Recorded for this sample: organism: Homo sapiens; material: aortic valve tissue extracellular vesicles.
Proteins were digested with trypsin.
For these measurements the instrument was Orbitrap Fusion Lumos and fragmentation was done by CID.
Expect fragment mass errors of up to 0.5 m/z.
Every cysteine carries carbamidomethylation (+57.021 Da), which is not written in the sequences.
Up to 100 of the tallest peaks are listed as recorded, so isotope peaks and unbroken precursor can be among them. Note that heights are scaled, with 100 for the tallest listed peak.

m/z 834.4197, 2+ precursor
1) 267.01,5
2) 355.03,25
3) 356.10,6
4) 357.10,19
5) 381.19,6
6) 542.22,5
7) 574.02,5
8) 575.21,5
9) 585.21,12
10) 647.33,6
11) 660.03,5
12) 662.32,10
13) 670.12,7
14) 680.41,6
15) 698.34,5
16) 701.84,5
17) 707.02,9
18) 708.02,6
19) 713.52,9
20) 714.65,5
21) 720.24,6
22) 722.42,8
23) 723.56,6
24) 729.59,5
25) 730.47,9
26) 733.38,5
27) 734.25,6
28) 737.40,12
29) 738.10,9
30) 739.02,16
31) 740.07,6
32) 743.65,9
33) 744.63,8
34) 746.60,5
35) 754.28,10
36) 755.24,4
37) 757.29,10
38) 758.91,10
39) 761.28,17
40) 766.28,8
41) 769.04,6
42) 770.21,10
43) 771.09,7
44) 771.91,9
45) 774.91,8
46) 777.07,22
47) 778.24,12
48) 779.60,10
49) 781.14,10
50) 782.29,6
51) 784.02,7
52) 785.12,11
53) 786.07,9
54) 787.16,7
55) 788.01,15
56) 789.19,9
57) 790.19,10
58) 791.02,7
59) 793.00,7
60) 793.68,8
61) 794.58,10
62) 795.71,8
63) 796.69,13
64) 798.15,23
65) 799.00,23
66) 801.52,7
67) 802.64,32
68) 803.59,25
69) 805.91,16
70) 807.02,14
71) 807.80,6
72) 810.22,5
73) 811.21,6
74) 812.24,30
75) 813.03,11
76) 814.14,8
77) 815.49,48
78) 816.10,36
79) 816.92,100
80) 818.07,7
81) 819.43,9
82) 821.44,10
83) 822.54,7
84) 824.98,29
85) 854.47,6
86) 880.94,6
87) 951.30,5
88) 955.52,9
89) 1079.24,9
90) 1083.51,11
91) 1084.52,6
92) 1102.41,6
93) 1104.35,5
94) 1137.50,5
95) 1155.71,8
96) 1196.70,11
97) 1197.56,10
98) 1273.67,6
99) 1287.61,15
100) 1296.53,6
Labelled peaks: no assignments
Proposed peptide: not identified
Measured neutral mass: 1666.825 Da